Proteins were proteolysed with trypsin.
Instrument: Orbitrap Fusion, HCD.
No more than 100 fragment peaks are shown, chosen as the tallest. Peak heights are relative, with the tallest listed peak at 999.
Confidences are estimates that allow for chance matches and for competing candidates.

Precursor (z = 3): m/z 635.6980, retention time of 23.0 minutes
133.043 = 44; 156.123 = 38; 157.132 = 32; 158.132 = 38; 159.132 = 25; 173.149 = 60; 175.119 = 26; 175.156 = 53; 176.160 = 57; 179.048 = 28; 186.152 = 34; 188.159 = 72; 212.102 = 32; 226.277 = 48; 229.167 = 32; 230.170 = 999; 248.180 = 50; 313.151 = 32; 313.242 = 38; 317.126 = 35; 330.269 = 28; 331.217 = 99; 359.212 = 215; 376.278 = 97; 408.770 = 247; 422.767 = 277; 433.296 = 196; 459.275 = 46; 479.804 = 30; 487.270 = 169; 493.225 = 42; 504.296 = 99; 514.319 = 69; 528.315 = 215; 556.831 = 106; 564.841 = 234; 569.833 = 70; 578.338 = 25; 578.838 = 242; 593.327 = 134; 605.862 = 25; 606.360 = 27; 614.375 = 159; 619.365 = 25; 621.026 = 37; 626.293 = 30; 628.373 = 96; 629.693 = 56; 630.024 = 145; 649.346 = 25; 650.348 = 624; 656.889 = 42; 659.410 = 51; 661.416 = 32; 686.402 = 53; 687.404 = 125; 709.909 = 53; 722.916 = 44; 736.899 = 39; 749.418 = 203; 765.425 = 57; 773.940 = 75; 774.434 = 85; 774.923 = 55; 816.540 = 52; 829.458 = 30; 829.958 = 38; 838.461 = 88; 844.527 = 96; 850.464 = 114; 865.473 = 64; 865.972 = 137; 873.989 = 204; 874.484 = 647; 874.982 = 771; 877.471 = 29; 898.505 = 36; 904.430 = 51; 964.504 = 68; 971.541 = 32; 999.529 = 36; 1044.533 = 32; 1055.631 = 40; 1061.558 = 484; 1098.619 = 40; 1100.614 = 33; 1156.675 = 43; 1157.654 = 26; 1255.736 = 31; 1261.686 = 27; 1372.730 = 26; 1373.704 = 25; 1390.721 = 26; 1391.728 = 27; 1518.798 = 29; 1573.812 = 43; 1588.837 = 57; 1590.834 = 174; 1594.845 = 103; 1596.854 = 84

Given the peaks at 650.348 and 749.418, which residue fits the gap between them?
gap=99.070; residue=valine (V); residue mass=99.068

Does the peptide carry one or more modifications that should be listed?
Yes. Modification list: a TMT 6/10/11-plex tag on the N-terminus, a TMT 6/10/11-plex tag on K3, carbamidomethylation on C9 and a TMT 6/10/11-plex tag on K11.

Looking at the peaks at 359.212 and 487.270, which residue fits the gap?
Gap 128.058: glutamine (Q), residue mass 128.059.

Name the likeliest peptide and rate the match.
[TMT6plex]-EQK[TMT6plex]PNTVGC[Carbamidomethyl]GK[TMT6plex]
Confidence: almost certain, 99%

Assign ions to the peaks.
y1+ at 376.278, y2+ at 433.296, y3+ at 593.327, y4+ at 650.348, y5+ at 749.418, y6+ at 850.464, y7+ at 964.504, y8+ at 1061.558, y9++ at 709.909, y10++ at 773.940, b1+ at 359.212, b2+ at 487.270, b3+ at 844.527, b3++ at 422.767, b5+ at 1055.631, b5++ at 528.315, b6+ at 1156.675, b6++ at 578.838, b7+ at 1255.736, b7++ at 628.373, b8++ at 656.889, b9++ at 736.899, y8-NH3+ at 1044.533, b6-H2O++ at 569.833, b7-H2O++ at 619.365, a1+ at 331.217, a2+ at 459.275, a3+ at 816.540, p-H2O+++ at 629.693, p-NH3+++ at 630.024, PNT internal at 313.151, VGC[Carbamidomethyl] internal at 317.126, immonium C(cam) at 133.043, whole tag at 230.170

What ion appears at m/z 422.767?
What appears at m/z 422.767 is b3++, namely the first 3 residues (EQK), charge 2+.